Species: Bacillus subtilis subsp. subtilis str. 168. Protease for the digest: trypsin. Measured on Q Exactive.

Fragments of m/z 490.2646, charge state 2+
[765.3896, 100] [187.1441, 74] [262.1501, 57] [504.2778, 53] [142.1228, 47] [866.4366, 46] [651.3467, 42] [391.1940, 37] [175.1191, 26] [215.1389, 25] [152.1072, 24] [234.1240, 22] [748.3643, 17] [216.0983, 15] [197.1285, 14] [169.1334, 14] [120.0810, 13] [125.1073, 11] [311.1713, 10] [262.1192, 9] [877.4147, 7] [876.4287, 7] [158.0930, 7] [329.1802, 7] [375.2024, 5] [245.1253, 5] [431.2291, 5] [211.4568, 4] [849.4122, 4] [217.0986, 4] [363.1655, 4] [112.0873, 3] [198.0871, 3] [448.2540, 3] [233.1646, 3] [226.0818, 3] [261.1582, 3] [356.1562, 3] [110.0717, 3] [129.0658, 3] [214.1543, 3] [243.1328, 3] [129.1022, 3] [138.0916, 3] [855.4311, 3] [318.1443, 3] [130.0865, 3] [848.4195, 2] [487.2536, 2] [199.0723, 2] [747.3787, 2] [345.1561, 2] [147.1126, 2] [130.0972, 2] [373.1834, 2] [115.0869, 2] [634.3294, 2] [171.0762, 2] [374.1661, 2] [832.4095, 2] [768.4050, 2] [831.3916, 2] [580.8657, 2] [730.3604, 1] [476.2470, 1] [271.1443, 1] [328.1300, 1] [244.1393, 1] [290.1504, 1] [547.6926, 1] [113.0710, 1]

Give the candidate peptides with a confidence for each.
LTNFLESR, probability 99%

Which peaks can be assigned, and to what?
112.0873 = imm R-17, 120.0810 = imm F, 158.0930 = y1-17, 175.1191 = y1, 187.1441 = a2, 197.1285 = b2-18, 198.0871 = int(TN-18), 215.1389 = b2, 216.0983 = int(TN), 233.1646 = int(FL-28), 234.1240 = int(NF-28), 243.1328 = int(LE), 244.1393 = y2-18, 245.1253 = y2-17, 261.1582 = int(FL), 262.1192 = int(NF), 262.1501 = y2, 311.1713 = b3-18, 329.1802 = b3, 345.1561 = int(TNF-18), 363.1655 = int(TNF), 373.1834 = y3-18, 374.1661 = y3-17, 375.2024 = int(NFL), 391.1940 = y3, 448.2540 = a4, 476.2470 = b4, 487.2536 = y4-17, 504.2778 = y4, 651.3467 = y5, 747.3787 = y6-18, 748.3643 = y6-17, 765.3896 = y6, 848.4195 = y7-18, 849.4122 = y7-17, 866.4366 = y7

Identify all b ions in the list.
b2, b3 and b4.

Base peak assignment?
The ion y6 accounts for m/z 765.3896: the last 6 residues (NFLESR), charge 1+.

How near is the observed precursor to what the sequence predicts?
That is an error of +1.2 ppm, since the calculated m/z is 490.2640.